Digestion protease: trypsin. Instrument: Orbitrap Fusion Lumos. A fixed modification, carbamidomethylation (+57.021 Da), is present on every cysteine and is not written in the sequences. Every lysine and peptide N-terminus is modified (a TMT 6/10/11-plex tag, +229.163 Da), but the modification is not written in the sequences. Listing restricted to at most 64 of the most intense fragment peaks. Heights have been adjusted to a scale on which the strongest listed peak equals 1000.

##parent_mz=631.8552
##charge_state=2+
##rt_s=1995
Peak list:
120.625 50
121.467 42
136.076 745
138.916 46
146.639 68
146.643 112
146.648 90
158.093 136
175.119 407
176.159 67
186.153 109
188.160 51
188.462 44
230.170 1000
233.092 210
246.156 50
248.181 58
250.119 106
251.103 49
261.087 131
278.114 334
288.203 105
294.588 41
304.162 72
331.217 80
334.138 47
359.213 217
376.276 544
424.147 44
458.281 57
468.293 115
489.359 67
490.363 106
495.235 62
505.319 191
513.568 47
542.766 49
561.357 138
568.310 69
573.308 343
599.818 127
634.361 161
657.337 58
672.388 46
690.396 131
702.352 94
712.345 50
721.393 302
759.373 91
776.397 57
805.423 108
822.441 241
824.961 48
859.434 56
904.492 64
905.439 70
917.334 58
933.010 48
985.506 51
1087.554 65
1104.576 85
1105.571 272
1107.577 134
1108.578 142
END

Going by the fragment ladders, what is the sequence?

Precursor record: m/z 631.8552 | charge 2+ | neutral mass 1261.696 Da.

y series (read from the C-terminus; start 19.018, water plus a proton):
y1 376.276: +357.258 = K(+229.16)
y3 561.357: +185.081 = possibly A + N, or G + Q
y4 690.396: +129.039 = E
y5 805.423: +115.027 = D
y6 904.492: +99.069 = V
Last y ion to MH+: 358.21 = E with the terminal +229.16

b ladder from the N-terminus, baseline proton = 1.007:
b1 359.213: +358.206 = E with the terminal +229.16
b2 458.281: +99.068 = V
b3 573.308: +115.027 = D
b4 702.352: +129.044 = E
b5 759.373: +57.021 = G
From the final b ion to the full peptide (MH+, water subtracted): 485.32 = possibly K(+229.16) + Q

From b 759.373, y 376.276 and the neutral mass: 128.06 = Q

So the match is EVDEGQK, and its mass works out to 1261.692 Da.

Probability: 0.99
Assigned peaks: 376.28 [y1]; 561.36 [y3]; 690.40 [y4]; 805.42 [y5]; 904.49 [y6]; 359.21 [b1]; 458.28 [b2]; 573.31 [b3]; 702.35 [b4]; 759.37 [b5]; 672.39 [y4-H2O]; 331.22 [a1]; 230.17 [intact tag]